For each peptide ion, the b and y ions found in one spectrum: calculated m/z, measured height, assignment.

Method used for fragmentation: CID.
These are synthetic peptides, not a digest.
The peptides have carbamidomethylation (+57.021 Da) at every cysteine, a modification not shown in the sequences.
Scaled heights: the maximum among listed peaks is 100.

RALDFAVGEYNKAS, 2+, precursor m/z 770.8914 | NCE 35
305.182 3.0 <y3+>
341.230 3.0 <b3+>
384.680 2.0 <y7++>
419.225 2.0 <y4+>
456.257 35.0 <b4+>
480.251 1.0 <b9++>
561.783 1.0 <b10++>
582.288 5.0 <y5+>
603.325 8.0 <b5+>
618.804 1.0 <b11++>
657.322 2.0 <y12++>
674.362 41.0 <b6+>
682.852 7.0 <b12++>
692.841 1.0 <y13++>
718.370 100.0 <b13++>
773.430 10.0 <b7+>
830.452 8.0 <b8+>
867.421 5.0 <y8+>
938.458 2.0 <y9+>
959.495 33.0 <b9+>
1085.526 20.0 <y10+>
1122.558 21.0 <b10+>
1236.601 21.0 <b11+>
1364.696 2.0 <b12+>

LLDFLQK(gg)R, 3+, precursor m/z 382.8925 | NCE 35
175.119 4.0 <y1+>
227.175 21.0 <b2+>
273.161 2.0 <y3++>
329.703 10.0 <y4++>
342.202 5.0 <b3+>
403.238 17.0 <y5++>
417.257 15.0 <y2+>
460.751 100.0 <y6++>
486.779 2.0 <b7++>
489.271 9.0 <b4+>
517.293 52.0 <y7++>
545.315 22.0 <y3+>
602.355 4.0 <b5+>
658.399 7.0 <y4+>

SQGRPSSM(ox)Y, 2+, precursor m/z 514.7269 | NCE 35
182.081 4.0 <y1+>
216.098 21.0 <b2+>
273.119 2.0 <b3+>
329.117 9.0 <y2+>
350.672 1.0 <b7++>
407.182 14.0 <y7++>
416.149 7.0 <y3+>
424.190 100.0 <b8++>
429.220 45.0 <b4+>
471.211 7.0 <y8++>
503.181 19.0 <y4+>
600.233 35.0 <y5+>
613.305 8.0 <b6+>
700.337 12.0 <b7+>
756.334 1.0 <y6+>
813.356 70.0 <y7+>
847.373 8.0 <b8+>

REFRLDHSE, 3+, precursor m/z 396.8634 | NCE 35
148.060 6.0 <y1+>
217.113 7.0 <b3++>
235.092 19.0 <y2+>
286.151 20.0 <b2+>
295.164 4.0 <b4++>
300.635 1.0 <y5++>
351.706 1.0 <b5++>
372.151 3.0 <y3+>
378.685 11.0 <y6++>
409.219 37.0 <b6++>
452.220 18.0 <y7++>
477.749 100.0 <b7++>
487.178 5.0 <y4+>
516.741 1.0 <y8++>
521.265 18.0 <b8++>